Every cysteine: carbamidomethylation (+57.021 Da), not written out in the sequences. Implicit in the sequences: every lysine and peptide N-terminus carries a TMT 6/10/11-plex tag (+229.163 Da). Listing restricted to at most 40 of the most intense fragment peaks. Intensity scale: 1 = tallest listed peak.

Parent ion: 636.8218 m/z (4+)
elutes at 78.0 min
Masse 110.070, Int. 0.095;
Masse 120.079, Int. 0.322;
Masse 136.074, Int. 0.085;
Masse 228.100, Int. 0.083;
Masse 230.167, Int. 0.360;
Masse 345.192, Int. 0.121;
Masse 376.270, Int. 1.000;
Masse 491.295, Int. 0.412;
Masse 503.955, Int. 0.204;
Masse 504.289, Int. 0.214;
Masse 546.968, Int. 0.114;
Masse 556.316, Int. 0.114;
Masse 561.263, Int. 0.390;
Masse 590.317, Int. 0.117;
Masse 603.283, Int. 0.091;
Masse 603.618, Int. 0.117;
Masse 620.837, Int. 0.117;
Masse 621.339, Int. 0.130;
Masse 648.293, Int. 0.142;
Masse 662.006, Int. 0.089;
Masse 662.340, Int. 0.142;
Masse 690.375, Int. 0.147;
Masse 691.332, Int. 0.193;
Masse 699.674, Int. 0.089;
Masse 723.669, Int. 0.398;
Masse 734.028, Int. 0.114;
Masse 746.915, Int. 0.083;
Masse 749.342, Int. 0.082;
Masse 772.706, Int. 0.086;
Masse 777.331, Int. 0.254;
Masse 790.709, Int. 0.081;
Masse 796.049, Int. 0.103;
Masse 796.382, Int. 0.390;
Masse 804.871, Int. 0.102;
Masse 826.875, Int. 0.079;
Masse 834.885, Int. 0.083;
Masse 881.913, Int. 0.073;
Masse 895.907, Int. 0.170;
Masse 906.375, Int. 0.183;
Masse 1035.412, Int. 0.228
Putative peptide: DTDSEEEIREAFRVFDK
Certainty: secure, 99%
Elemental formula: C105[13C]8H176N26[15N]2O38; Monoisotopic mass: 2543.2909 Da; Bonds covered: 11 of 16; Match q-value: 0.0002; Measured neutral mass: 2543.258 Da
Fragment matches: [(120.079, "F immonium"), (230.167, "intact tag"), (345.192, "b1+"), (376.270, "y1+"), (491.295, "y2+"), (503.955, "y10+++"), (504.289, "y10+++ iso1"), (546.968, "y11+++"), (556.316, "y7++"), (561.263, "b3+"), (603.283, "b13+++"), (603.618, "b13+++ iso1"), (620.837, "y8++"), (621.339, "y3-NH3+"), (648.293, "b4+"), (662.006, "y14+++"), (662.340, "y14+++ iso1"), (690.375, "y9-NH3++"), (723.669, "b16+++"), (734.028, "y16+++"), (746.915, "y10-NH3++"), (749.342, "a5+"), (777.331, "b5+"), (895.907, "b13-NH3++"), (906.375, "b6+"), (1035.412, "b7+")]

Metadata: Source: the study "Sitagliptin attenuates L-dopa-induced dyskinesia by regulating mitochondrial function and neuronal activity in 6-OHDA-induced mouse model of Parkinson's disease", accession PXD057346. Sample origin: Mus musculus. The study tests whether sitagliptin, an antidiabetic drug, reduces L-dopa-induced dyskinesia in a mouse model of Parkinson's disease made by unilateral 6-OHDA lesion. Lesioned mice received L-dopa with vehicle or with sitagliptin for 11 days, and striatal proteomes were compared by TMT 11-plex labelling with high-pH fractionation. Recorded for this sample: run type: fraction series; material: striatum; mixed conditions: vehicle + L-dopa and sitagliptin + L-dopa; fraction: fraction 09. enzyme=trypsin. Measured on Orbitrap Exploris 240 (HCD).